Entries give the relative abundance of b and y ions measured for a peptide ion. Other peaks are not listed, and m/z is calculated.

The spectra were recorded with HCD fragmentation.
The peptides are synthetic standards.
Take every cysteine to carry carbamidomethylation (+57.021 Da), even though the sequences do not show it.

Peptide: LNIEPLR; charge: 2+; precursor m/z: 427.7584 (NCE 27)
175.12 10 y1
228.13 66 b2
314.19 2 y5^2
341.22 6 b3
371.22 2 y6^2
385.26 99 y3
470.26 1 b4
514.30 58 y4
627.38 100 y5
741.43 49 y6

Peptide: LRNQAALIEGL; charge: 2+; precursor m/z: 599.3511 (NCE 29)
132.10 37 y1
189.12 55 y2
318.17 16 y3
327.69 3 b6^2
384.24 27 b3
431.25 7 y4
440.77 10 b8^2
505.29 9 b9^2
512.29 4 b4
533.80 8 b10^2
583.33 5 b5
654.37 9 b6
767.45 100 b7
880.54 77 b8
1009.58 49 b9
1066.60 18 b10
1084.61 3 y10

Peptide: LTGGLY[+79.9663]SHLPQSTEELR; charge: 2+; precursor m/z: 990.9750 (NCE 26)
175.12 6 y1
288.20 7 y2
329.18 1 b4
417.25 2 y3
546.29 3 y4
647.34 2 y5
685.30 5 b6
734.37 5 y6
770.35 7 y12^2
772.33 3 b7
826.89 2 y13^2
855.40 5 y14^2
862.43 1 y7
883.91 30 y15^2
909.39 13 b8
934.43 10 y16^2
959.48 100 y8
1022.47 61 b9
1072.56 12 y9
1209.62 8 y10
1247.58 3 b11
1296.65 8 y11
1539.68 2 y12
1693.75 2 b15

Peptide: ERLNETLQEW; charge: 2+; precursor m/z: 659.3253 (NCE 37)
205.10 100 y1
286.15 14 b2
321.66 4 b5^2
334.14 6 y2
372.19 7 b6^2
399.24 6 b3
462.20 2 y3
513.28 22 b4
557.28 2 b9^2
642.32 61 b5
743.37 88 b6
856.45 72 b7
984.51 69 b8
1113.55 39 b9

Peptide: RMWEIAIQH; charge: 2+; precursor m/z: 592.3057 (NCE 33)
156.08 100 y1
284.14 8 y2
288.15 1 b2
358.68 2 b5^2
394.20 3 b6^2
397.22 4 y3
468.26 4 y4
581.34 2 y5
603.27 15 b4
716.35 18 b5
787.39 52 b6
900.48 46 b7
1028.53 51 b8

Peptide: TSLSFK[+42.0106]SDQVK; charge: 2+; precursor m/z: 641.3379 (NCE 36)
147.11 16 y1
189.09 47 b2
246.18 12 y2
302.17 4 b3
373.71 6 y6^2
374.24 17 y3
389.20 6 b4
447.24 12 y7^2
489.27 19 y4
490.76 2 y8^2
576.30 69 y5
746.40 64 y6
893.47 50 y7
980.50 100 y8
1093.59 20 y9
1180.62 3 y10

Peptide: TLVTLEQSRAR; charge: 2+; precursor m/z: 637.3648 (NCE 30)
175.12 45 y1
215.14 100 b2
309.18 11 y5^2
314.21 23 b3
415.26 11 b4
430.24 8 y7^2
480.76 37 y8^2
530.30 35 y9^2
586.84 9 y10^2
617.35 12 y5
746.39 23 y6
859.47 8 y7
960.52 35 y8
1028.57 11 b9
1059.59 11 y9
1099.61 9 b10

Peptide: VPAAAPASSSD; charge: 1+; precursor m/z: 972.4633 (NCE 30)
221.08 3 y2
268.17 2 b3
339.20 5 b4
395.14 5 y4
410.24 15 b5
507.29 3 b6
563.23 100 y6
578.33 2 b7
634.27 23 y7
665.36 2 b8
705.30 1 y8
752.39 2 b9